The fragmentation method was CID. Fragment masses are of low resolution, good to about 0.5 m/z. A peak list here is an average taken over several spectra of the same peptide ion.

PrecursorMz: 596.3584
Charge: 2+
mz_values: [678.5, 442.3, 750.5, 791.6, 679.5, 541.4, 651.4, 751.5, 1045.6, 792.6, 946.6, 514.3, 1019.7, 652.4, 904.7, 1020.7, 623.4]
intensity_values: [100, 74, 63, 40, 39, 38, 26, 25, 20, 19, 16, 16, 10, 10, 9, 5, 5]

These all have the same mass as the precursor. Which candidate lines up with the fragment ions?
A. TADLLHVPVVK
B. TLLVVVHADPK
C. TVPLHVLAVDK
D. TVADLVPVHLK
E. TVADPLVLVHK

A, i.e. TADLLHVPVVK.

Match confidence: near certain
Fragment matches: 442.3 y4 | 514.3 b5 | 541.4 y5 | 623.4 a6 | 651.4 b6 | 652.4 b6 isotope | 678.5 y6 | 679.5 y6 isotope | 750.5 b7 | 751.5 b7 isotope | 791.6 y7 | 792.6 y7 isotope | 904.7 y8 | 946.6 b9 | 1019.7 y9 | 1020.7 y9 isotope | 1045.6 b10